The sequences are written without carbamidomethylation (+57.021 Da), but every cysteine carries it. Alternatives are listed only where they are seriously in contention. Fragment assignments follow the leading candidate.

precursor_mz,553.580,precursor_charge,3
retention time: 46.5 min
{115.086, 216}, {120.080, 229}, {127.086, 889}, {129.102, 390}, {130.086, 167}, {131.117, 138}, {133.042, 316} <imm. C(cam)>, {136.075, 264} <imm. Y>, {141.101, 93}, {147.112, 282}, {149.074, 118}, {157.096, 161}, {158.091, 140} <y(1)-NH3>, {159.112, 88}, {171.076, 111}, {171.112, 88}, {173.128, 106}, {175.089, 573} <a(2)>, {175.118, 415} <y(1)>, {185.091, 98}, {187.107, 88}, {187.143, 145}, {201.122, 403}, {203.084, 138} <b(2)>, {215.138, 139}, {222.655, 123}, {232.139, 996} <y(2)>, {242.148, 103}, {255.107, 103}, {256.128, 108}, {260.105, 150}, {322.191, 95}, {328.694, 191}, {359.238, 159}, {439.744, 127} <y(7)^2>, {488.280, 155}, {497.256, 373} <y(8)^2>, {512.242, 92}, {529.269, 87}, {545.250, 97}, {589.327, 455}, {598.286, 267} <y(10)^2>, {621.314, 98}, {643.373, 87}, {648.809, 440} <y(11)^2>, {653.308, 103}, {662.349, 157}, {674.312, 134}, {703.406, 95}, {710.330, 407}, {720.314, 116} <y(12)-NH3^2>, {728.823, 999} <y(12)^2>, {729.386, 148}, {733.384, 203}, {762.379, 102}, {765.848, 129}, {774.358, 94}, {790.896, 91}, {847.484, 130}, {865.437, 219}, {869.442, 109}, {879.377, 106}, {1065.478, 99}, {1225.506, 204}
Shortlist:
#1 AMCTSDDRYVLDGR [99%]
PTMs: only the fixed ones; Molecular formula: C66H107N21O25S2; Calculated monoisotopic mass: 1657.7188 Da; Matched intensity: 38%; Bond coverage: 7 of 13; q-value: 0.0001; Source protein: Rho GTPase-activating protein 35 (ARHGAP35, A0A671W3B9); Residues: 618-631; Organism: Sparus aurata

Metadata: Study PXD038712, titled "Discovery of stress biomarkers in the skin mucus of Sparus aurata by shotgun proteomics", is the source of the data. The sample under study is from Sparus aurata. Experimental condition: material: skin mucus; treatment: hypoxia. Peptides were generated by digestion with trypsin. MS used: Q Exactive.